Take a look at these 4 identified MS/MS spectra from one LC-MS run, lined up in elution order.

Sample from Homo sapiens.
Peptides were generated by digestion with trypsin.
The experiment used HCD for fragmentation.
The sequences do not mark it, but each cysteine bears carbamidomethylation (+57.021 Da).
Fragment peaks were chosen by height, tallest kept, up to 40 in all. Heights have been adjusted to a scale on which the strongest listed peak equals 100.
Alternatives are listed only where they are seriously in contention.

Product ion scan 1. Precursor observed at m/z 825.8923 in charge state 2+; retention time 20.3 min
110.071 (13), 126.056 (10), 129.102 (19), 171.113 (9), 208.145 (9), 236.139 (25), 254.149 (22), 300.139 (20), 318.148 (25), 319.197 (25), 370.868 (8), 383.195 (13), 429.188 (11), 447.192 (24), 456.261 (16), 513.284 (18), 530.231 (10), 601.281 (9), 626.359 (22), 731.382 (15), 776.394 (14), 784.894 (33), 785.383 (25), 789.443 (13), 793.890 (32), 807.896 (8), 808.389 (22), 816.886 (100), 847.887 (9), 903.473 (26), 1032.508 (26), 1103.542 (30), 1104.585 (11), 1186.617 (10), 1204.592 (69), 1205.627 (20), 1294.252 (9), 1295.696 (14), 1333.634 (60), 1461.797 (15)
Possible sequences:
1. [Acetyl]-M[Oxidation]KETAENYLGHTAK, probability 98%
Peak assignments: imm H 110.071; y1-H2O+ 129.102; int LG 171.113; b2-CH4SO+ 254.149; b2-H2O+ 300.139; b2+ 318.148; y3+ 319.197; b3-CH4SO+ 383.195; b3-H2O+ 429.188; b3+ 447.192; y4+ 456.261; y5+ 513.284; b4-H2O+ 530.231; y6+ 626.359; y13++ 731.382; prec-CH4SO++ 793.890; prec-H2O++ 816.886; y8+ 903.473; y9+ 1032.508; y10+ 1103.542; y11+ 1204.592; y12+ 1333.634

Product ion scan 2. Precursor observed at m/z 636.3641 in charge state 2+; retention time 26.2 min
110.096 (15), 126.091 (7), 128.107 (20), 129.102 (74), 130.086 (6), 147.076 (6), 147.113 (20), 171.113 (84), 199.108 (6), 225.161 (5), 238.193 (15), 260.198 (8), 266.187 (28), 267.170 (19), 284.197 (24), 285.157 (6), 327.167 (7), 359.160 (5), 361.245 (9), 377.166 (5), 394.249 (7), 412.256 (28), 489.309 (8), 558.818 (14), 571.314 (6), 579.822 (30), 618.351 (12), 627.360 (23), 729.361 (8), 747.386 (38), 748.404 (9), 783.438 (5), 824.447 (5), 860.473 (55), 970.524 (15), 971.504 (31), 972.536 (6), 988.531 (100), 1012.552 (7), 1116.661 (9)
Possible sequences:
1. [Acetyl]-LKQIEEQTIK, probability 99%
Peak assignments: a1+ 128.107; y1-H2O+ 129.102; y1-NH3+ 130.086; y1+ 147.113; y2+ 260.198; b2-H2O+ 266.187; b2-NH3+ 267.170; b2+ 284.197; int EQT 359.160; y3+ 361.245; b3-H2O+ 394.249; b3+ 412.256; y4+ 489.309; y9++ 558.818; y5+ 618.351; prec-H2O++ 627.360; y6+ 747.386; y7+ 860.473; y8-H2O+ 970.524; y8-NH3+ 971.504; y8+ 988.531

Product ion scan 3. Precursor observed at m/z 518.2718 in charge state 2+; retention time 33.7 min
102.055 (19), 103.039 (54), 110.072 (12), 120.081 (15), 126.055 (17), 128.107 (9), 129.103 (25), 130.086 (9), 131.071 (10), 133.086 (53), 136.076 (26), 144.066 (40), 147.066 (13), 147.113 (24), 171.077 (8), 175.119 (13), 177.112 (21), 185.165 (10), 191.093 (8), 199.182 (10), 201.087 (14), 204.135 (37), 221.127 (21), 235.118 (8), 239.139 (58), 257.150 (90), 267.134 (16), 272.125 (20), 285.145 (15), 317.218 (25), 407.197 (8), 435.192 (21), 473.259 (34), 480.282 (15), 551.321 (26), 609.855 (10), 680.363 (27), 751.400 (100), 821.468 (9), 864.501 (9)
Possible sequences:
1. [Acetyl]-EIAEAYLGK, probability 99%
Peak assignments: imm E 102.055; y1-H2O+ 129.103; y1-NH3+ 130.086; imm Y 136.076; a1+ 144.066; y1+ 147.113; int AE 201.087; y2+ 204.135; a2+ 257.150; b2-H2O+ 267.134; int AEA 272.125; b2+ 285.145; y3+ 317.218; int AEAY 435.192; y4+ 480.282; y5+ 551.321; y6+ 680.363; y7+ 751.400

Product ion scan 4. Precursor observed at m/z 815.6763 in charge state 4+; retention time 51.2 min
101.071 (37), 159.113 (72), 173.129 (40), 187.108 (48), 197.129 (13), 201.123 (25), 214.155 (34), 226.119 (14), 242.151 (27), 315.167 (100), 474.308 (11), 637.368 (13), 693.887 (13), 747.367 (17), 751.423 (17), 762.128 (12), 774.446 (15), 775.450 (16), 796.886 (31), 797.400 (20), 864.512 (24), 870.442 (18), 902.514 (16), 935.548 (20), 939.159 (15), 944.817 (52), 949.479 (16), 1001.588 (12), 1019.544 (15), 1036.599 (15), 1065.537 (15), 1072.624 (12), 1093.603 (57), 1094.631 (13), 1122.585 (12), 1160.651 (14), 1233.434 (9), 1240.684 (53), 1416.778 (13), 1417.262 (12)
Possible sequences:
1. SVQLPDGGWGLHIEDKSTVFGTALNYVSLR, probability 90%
Peak assignments: imm Q 101.071; a2+ 159.113; int TV-CO 173.129; b2+ 187.108; int TV 201.123; int QL-CO 214.155; int QL 242.151; b3+ 315.167; y4+ 474.308; y5+ 637.368; y6+ 751.423; y7+ 864.512; y8+ 935.548; y26+++ 944.817; y9-NH3+ 1019.544; y9+ 1036.599; y10+ 1093.603; y11+ 1240.684